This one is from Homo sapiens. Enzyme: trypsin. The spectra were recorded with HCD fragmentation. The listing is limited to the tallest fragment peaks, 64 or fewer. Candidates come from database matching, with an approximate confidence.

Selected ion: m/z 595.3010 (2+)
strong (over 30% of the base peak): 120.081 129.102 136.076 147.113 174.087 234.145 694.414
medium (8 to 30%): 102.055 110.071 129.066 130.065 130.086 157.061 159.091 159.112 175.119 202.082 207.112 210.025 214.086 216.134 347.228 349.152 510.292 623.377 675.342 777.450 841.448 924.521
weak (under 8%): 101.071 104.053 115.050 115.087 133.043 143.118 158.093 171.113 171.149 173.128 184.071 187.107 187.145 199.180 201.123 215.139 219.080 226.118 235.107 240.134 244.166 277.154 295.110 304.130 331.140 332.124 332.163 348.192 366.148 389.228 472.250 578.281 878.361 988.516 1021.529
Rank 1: NSFM[Oxidation]ALYLSK
Probability correct: 99%
Alternative assignments: nothing close
Error: +2.1 ppm
Bonds covered: 8 of 9
Source protein: Laminin subunit alpha-3 (LAMA3, Q16787)
Measured neutral mass: 1188.587 Da
Stretches of unproven order: N1-S2
Fragment ions:
104.05 immonium M
120.08 immonium F
129.10 y1-18
130.09 y1-17
136.08 immonium Y
147.11 y1
173.13 internal LS-28
174.09 a2
184.07 b2-18
201.12 internal LS
202.08 b2
207.11 internal SF-28
216.13 y2-18
219.08 internal M[Oxidation]A
234.15 y2
235.11 internal SF
277.15 internal LY
295.11 internal FM[Oxidation]
331.14 b3-18
332.12 b3-17
332.16 internal M[Oxidation]AL
347.23 y3
348.19 internal ALY
349.15 b3
366.15 internal FM[Oxidation]A
510.29 y4
623.38 y5
694.41 y6
777.45 y7-64
841.45 y7
924.52 y8-64
988.52 y8